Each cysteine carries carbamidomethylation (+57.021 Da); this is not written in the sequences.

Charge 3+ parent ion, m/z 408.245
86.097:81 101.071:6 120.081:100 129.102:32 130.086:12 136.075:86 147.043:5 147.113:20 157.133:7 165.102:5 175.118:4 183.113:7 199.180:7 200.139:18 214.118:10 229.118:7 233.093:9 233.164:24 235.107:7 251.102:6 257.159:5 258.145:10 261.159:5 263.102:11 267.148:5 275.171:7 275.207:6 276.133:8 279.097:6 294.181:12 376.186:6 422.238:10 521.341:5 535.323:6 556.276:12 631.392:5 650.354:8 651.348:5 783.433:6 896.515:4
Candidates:
1. VNILFDFVKK | 99%
Chemical formula: C60H95N13O14 | Bond coverage: 6 of 9 | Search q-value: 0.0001 | Protein: Eukaryotic translation initiation factor 5 (EIF5, P55010) | Position in protein: 240-249 | Measured neutral mass: 1221.713 Da | Stretches of unproven order: V1-N2, F5-D6, F7-V8
Peak assignments: {"147.11": "y1", "275.21": "y2", "521.34": "y4", "783.43": "y6", "896.52": "y7", "214.12": "b2", "129.10": "y1-H2O", "130.09": "y1-NH3", "233.16": "int LF-CO", "235.11": "int FD-CO", "261.16": "int LF", "263.10": "int FD", "376.19": "int LFD", "86.10": "imm(L/I)", "120.08": "imm(F)"}

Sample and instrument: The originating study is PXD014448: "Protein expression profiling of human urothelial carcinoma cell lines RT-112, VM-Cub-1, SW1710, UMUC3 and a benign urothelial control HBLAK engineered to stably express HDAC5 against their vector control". Sample: Homo sapiens. Sample conditions: strain: VM-CUB-1; material: cultured cells; genotype: HDAC5 overexpression (lentiviral); health: urothelial carcinoma; medium: DMEM GlutaMAX with 10% fetal calf serum. The proteins underwent trypsin digestion. Instrument = Q Exactive; fragmentation = HCD.